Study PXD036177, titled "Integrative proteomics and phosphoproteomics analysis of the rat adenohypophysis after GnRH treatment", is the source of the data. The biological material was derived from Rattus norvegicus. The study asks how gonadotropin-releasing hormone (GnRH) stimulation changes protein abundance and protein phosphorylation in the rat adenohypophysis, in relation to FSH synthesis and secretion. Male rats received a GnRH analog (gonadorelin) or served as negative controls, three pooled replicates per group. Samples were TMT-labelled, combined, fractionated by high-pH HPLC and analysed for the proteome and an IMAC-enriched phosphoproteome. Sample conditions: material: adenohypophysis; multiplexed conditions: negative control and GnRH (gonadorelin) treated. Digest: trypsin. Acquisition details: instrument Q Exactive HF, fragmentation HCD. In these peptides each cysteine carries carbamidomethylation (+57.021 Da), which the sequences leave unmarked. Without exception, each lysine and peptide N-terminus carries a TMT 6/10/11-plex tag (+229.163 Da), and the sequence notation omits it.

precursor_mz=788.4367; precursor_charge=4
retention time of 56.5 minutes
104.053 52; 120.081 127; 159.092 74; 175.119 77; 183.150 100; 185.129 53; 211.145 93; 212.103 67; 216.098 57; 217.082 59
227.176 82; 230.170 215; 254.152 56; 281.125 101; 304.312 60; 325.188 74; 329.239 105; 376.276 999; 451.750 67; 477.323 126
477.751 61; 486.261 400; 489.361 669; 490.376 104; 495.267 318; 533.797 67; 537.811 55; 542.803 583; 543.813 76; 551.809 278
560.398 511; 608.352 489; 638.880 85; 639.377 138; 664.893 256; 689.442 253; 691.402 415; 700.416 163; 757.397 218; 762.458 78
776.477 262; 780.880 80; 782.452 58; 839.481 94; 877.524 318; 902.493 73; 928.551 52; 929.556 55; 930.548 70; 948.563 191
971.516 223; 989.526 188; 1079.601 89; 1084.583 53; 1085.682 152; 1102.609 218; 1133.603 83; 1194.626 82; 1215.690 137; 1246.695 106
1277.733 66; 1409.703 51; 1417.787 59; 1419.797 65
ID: FISNPNSIILAVTAANTDMATSEALK (very high)
Mods: only the fixed ones
Molecular formula: C133[13C]8H234N32[15N]2O44S
Theoretical neutral mass: 3149.7048 Da
Intensity explained: 51%
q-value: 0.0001
Residues the ladder does not order: F1-N4, P5-N6, L10-A15, N16-T17
Labelled peaks:
* 104.053 = imm. M
* 120.081 = imm. F
* 185.129 = internal LA
* 212.103 = internal NP
* 216.098 = internal NT
* 217.082 = internal TD
* 227.176 = internal II
* 230.170 = cleaved tag
* 376.276 = y1
* 489.361 = y2
* 560.398 = y3
* 689.442 = y4
* 691.402 = b4
* 776.477 = y5
* 877.524 = y6
* 902.493 = b6
* 930.548 = y7-H2O
* 948.563 = y7
* 971.516 = b7-H2O
* 989.526 = b7
* 1079.601 = y8
* 1102.609 = b8
* 1194.626 = y9
* 1215.690 = b9
* 1409.703 = y11